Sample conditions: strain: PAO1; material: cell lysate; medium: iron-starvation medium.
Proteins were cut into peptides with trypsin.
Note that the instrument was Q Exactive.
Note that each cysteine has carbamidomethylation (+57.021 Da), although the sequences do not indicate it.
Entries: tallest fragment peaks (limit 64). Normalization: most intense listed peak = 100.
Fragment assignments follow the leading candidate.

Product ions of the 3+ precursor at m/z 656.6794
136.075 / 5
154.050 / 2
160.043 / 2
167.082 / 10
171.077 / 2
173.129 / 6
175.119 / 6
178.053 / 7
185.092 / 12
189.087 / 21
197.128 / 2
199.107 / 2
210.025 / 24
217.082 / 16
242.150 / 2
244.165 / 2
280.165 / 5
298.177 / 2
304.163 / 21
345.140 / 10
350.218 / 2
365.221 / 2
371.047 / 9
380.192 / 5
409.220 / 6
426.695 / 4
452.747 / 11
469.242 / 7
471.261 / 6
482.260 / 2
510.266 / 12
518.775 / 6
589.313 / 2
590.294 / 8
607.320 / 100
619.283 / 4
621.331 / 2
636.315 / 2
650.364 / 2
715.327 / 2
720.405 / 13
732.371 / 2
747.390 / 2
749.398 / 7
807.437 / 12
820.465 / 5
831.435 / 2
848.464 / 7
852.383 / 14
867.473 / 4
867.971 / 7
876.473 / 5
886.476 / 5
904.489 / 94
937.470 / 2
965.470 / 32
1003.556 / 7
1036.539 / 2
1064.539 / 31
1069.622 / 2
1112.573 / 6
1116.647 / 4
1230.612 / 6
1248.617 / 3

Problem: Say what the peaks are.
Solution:
  175.119 y1
  409.220 y3
  510.266 y4
  607.320 y5
  304.163 y5^2
  720.405 y6
  807.437 y7
  904.489 y8
  452.747 y8^2
  1003.556 y9
  1116.647 y10
  876.473 y15^2
  217.082 b2
  345.140 b3
  715.327 b6
  852.383 b7
  426.695 b7^2
  965.470 b8
  1064.539 b9
  1248.617 b11
  589.313 y5-18
  590.294 y5-17
  886.476 y8-18
  747.390 y13-17^2
  867.473 y15-18^2
  867.971 y15-17^2
  1230.612 b11-18
  189.087 a2
  937.470 a8
  1036.539 a9
  167.082 internal PS-18
  185.092 internal PS
  197.128 internal VP
  199.107 internal PT
  242.150 internal QL
  280.165 internal PSI-18
  298.177 internal PSI
  350.218 internal HLV
  380.192 internal EHL

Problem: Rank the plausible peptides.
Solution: SEQLQEHLVPSIPTFSR (confidence 99%)

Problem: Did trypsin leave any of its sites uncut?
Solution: No, none.

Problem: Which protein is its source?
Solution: PvdN (pvdN, G3XCY5), residues 279 to 295.

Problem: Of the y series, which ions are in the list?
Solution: y1, y3, y4, y5, y6, y7, y8, y9, y10 and y15.

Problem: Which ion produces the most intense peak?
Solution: The ion observed at m/z 607.320 is y5. It represents the last 5 residues (PTFSR), charge 1+.